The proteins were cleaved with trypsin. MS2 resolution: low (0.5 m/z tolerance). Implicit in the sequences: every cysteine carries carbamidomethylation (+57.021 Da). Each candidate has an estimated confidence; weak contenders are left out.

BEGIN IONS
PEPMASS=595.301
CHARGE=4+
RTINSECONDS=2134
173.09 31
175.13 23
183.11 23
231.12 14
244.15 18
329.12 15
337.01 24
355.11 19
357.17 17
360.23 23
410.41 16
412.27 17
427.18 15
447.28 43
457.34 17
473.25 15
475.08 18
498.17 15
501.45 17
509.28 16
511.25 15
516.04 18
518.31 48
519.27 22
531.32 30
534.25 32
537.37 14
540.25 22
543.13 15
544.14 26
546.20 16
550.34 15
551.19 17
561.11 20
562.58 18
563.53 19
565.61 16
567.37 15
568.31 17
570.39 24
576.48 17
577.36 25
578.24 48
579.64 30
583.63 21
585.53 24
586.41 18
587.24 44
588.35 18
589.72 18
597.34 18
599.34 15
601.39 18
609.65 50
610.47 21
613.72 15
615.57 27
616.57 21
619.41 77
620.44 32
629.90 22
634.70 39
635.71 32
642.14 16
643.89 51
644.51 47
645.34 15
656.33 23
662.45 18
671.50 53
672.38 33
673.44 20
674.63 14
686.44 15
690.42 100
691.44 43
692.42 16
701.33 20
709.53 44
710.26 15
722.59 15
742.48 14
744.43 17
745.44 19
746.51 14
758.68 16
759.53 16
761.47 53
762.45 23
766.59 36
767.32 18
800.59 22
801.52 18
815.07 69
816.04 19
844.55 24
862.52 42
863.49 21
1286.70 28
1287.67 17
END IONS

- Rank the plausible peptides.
  KAEKQVDTEEAGMVTAATASNVK (0.99)

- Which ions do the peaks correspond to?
  360.23 -> y3; 447.28 -> y4; 457.34 -> b4; 518.31 -> y5; 519.27 -> y5 iso1; 567.37 -> b5-H2O; 568.31 -> b5-NH3; 601.39 -> y6-H2O; 615.57 -> b11(2+); 619.41 -> y6; 620.44 -> y6 iso1; 643.89 -> b12(2+); 690.42 -> y7; 691.44 -> y7 iso1; 709.53 -> b13(2+); 744.43 -> y8-NH3; 761.47 -> y8; 762.45 -> y8 iso1; 800.59 -> b15-H2O(2+); 862.52 -> y9; 863.49 -> y9 iso1; 1286.70 -> b12; 1287.67 -> b12 iso1